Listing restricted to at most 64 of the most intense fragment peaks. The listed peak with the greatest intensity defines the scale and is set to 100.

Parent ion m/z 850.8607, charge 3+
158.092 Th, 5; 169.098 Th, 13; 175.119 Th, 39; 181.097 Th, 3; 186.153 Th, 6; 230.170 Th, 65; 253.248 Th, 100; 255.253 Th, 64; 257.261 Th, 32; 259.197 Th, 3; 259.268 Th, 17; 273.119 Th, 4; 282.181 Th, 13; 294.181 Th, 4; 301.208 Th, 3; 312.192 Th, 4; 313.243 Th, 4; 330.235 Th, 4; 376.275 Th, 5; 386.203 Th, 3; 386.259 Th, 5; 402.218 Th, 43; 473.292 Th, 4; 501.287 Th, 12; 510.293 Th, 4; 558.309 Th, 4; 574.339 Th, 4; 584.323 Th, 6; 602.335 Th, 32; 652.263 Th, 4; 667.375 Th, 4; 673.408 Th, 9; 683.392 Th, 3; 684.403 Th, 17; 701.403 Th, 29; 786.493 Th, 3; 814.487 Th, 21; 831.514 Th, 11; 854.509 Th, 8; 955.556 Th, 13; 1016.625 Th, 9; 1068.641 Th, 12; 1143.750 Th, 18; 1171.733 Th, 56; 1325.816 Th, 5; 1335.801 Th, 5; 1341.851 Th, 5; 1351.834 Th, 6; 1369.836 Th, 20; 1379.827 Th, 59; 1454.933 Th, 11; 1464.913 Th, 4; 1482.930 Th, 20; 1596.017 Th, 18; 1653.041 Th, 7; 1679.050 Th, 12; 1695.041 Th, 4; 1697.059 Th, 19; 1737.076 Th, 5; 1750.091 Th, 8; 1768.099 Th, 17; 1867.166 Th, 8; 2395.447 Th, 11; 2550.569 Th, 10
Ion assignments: 175.119 y1 +R; 294.181 y5++; 684.403 y6 +P; 854.509 y8 +AV; 955.556 y9 +T; 1068.641 y10 +L; 1379.827 y13 +PTL; 1737.076 y14 +K[TMT6plex]; 402.218 b2 +[TMT6plex]-GD; 501.287 b3 +V; 602.335 b4 +T; 701.403 b5 +V; 814.487 b6 +L; 1369.836 b9 +K[TMT6plex]PT; 1482.930 b10 +L; 1596.017 b11 +L; 1697.059 b12 +T; 1768.099 b13 +A; 1867.166 b14 +V; 158.092 y1-NH3; 273.119 y2-NH3; 386.203 y3-NH3; 667.375 y6-NH3; 584.323 b4-H2O; 683.392 b5-H2O; 1351.834 b9-H2O; 1464.913 b10-H2O; 1679.050 b12-H2O; 1750.091 b13-H2O; 259.197 a1; 473.292 a3; 574.339 a4; 673.408 a5; 786.493 a6; 1341.851 a9; 1454.933 a10; 2550.569 prec; 169.098 internal PA; 282.181 internal PAI; 312.192 internal PTL; 510.293 internal PAIID; 230.170 cleaved tag
Candidate sequences:
1. [TMT6plex]-GDVTVLK[TMT6plex]PTLLTAVPAIIDR	confident
Modifications: a TMT 6/10/11-plex tag on the N-terminus and a TMT 6/10/11-plex tag on K7 | Precursor error: +1.6 ppm | Share of listed intensity explained: 61% | Bond coverage: 14 of 19 | Measured neutral mass: 2549.560 Da

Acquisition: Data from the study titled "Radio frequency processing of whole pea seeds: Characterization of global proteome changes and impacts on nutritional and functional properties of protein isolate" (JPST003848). The biological material was derived from Lathyrus oleraceus subsp. oleraceus. Conditions of this sample: material: seed protein isolate. enzyme=trypsin. The spectra were recorded on Q Exactive.